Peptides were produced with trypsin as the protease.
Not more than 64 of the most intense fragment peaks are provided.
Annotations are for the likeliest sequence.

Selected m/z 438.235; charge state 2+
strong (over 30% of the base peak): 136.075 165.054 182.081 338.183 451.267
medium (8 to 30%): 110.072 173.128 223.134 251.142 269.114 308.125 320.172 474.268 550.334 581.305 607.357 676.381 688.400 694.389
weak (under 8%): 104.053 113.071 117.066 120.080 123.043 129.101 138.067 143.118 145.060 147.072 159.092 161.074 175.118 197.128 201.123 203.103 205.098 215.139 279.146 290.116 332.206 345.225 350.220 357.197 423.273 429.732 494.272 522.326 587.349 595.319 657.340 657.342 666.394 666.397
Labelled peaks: {"182.081": "y1 +Y", "269.114": "y2 +S", "201.123": "b2 +SI", "338.183": "b3 +H", "451.267": "b4 +I", "550.334": "b5 +V", "607.357": "b6 +G", "694.389": "b7 +S", "308.125": "y3-H2O", "657.340": "y6-H2O", "320.172": "b3-H2O", "676.381": "b7-H2O", "173.128": "a2", "423.273": "a4", "666.394": "a7", "117.066": "int. GS-CO", "145.060": "int. GS", "350.220": "int. HIV", "110.072": "H immonium", "136.075": "Y immonium"}
What it could be:
* SIHIVGSY (0.99)
Modifications: none | Elemental formula: C40H62N10O12 | Theoretical neutral mass: 874.4549 Da | Matched intensity: 69% | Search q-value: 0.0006 | Neutral mass: 874.455 Da